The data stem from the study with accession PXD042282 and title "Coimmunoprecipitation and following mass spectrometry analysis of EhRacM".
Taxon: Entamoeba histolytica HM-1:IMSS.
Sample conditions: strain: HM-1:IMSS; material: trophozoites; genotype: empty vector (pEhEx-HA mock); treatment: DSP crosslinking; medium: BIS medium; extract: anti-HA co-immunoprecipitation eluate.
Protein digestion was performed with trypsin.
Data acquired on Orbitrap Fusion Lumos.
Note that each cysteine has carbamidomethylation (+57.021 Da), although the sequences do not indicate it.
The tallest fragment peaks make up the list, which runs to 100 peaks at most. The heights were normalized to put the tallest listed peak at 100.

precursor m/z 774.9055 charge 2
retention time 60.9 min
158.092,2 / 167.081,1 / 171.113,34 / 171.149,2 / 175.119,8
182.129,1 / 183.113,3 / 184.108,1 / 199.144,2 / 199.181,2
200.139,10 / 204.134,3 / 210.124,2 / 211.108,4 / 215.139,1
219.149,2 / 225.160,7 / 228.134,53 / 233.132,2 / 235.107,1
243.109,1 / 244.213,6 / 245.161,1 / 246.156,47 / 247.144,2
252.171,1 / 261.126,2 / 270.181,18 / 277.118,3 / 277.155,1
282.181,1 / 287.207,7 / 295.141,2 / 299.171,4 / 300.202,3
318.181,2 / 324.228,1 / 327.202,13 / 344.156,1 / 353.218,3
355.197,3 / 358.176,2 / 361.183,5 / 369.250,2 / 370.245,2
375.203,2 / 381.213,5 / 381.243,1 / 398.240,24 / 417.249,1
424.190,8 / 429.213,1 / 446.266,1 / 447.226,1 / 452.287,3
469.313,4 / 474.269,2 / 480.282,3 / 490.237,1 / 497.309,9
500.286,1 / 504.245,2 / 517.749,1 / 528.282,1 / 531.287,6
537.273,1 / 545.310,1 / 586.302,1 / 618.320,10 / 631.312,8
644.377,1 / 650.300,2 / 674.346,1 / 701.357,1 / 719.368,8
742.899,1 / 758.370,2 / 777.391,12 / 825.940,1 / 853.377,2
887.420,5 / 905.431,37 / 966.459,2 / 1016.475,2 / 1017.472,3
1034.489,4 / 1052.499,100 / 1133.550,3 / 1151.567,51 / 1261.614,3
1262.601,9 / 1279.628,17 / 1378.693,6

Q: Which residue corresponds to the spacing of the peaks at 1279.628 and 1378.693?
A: Here the gap is 99.065, a match for valine (V) with its residue mass of 99.068.

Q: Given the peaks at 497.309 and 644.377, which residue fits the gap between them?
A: gap=147.068; residue=phenylalanine (F); residue mass=147.068

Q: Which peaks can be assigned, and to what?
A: 175.119 y_1 | 246.156 y_2 | 361.183 y_3 | 474.269 y_4 | 531.287 y_5 | 618.320 y_6 | 719.368 y_7 | 905.431 y_9 | 1052.499 y_10 | 1151.567 y_11 | 1279.628 y_12 | 1378.693 y_13 | 171.113 b_2 | 270.181 b_3 | 398.240 b_4 | 497.309 b_5 | 644.377 b_6 | 158.092 y_1-NH3 | 344.156 y_3-NH3 | 701.357 y_7-H2O | 887.420 y_9-H2O | 1034.489 y_10-H2O | 517.749 y_10-H2O(2+) | 1133.550 y_11-H2O | 1261.614 y_12-H2O | 1262.601 y_12-NH3 | 631.312 y_12-H2O(2+) | 252.171 b_3-H2O | 381.213 b_4-NH3 | 480.282 b_5-NH3 | 370.245 a_4 | 469.313 a_5 | 171.149 internal VV-CO | 199.144 internal VV | 200.139 internal VQ-CO | 219.149 internal VF-CO | 228.134 internal VQ | 247.144 internal VF | 277.118 internal FE | 327.202 internal VVQ | 375.203 internal QVF | 504.245 internal QVFE

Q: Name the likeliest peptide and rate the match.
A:
- AVVQVFEGTSGIDAR (confidence 99%)